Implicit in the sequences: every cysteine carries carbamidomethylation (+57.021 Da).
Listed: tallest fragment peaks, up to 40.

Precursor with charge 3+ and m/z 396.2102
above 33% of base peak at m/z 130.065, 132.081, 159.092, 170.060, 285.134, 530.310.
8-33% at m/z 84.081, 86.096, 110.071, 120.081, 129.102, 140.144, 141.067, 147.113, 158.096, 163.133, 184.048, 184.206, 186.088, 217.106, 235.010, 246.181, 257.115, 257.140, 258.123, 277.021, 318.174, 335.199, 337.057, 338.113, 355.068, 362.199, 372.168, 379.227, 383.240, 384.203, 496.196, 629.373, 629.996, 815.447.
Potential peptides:
#1 WANWVFHVK: near certain
PTMs: none; Molecular formula: C60H79N15O11; Calculated mass: 1185.6083 Da; Mass error: +0.4 ppm; Matched intensity: 43%; Measured neutral mass: 1185.609 Da; Residues the ladder does not order: W1-A2
Fragment annotation:
mz,ion
84.081,imm(K-NH3)
110.071,imm(H)
120.081,imm(F)
129.102,y1-H2O
147.113,y1
159.092,imm(W)
246.181,y2
257.140,y4-NH3(2+)
258.123,b2
372.168,b3
383.240,y3
384.203,internal-VFH
530.310,y4
629.373,y5
815.447,y6

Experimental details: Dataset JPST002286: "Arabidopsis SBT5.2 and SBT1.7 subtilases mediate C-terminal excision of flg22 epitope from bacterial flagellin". Apoplastic fluid or o-chlorophenol-extracted culture medium proteins (or gel pieces) reduced with TCEP, alkylated, Lys-C/trypsin digested, C18 desalted; flagellin digests extracted without trypsin. Nano-LC C18, Q Exactive DDA, HCD top10. The protease here was trypsin. Instrument: Q Exactive; fragmentation: HCD.